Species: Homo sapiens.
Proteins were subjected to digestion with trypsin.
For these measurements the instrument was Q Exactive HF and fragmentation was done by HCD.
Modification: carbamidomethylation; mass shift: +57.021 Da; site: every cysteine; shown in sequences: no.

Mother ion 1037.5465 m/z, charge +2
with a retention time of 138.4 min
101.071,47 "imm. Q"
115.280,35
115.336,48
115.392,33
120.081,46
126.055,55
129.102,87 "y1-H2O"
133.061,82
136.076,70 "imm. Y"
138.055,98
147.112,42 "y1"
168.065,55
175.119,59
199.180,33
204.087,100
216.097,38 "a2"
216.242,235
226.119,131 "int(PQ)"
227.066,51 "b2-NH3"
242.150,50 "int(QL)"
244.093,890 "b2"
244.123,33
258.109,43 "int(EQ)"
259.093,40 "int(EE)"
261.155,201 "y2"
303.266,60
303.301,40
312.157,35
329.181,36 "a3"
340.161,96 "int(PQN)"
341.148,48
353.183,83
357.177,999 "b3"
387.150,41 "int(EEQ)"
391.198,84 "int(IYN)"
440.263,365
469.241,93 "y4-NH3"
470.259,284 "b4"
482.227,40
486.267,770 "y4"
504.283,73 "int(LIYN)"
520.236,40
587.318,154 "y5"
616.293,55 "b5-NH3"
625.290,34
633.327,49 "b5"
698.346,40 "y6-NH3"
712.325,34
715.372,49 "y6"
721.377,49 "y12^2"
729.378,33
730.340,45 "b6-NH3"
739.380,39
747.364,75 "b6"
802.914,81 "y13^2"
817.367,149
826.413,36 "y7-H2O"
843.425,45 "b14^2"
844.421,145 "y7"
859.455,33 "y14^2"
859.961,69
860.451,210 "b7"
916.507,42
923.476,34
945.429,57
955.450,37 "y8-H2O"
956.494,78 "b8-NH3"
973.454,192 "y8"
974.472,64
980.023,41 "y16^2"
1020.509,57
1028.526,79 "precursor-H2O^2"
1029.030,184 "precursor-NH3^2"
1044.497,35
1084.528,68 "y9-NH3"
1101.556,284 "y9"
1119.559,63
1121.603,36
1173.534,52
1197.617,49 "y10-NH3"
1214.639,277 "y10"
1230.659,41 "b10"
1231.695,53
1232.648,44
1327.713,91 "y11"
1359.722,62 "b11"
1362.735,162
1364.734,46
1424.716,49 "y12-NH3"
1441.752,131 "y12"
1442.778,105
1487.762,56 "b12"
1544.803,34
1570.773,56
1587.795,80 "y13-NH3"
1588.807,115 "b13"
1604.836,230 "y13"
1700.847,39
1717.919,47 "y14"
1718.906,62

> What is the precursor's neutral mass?
First m/z − 1.00728, then × 2: 2073.078 Da.

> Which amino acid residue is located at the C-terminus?
Lysine (K)

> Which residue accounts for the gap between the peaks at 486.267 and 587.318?
A difference of 101.051 is observed; it matches threonine (T), residue mass 101.048.

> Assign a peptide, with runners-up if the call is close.
#1 DQLIYNLLKEEQTPQNK, probability 0.99

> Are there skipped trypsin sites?
The number of missed sites is 1: after K9.

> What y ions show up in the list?
y1, y2, y4, y5, y6, y7, y8, y9, y10, y11, y12, y13, y14 and y16.

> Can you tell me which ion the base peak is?
Ion b3 is the peak at m/z 357.177: the first 3 residues (DQL), charge 1+.

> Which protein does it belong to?
L-lactate dehydrogenase A chain (LDHA, P00338), residues 6 to 22.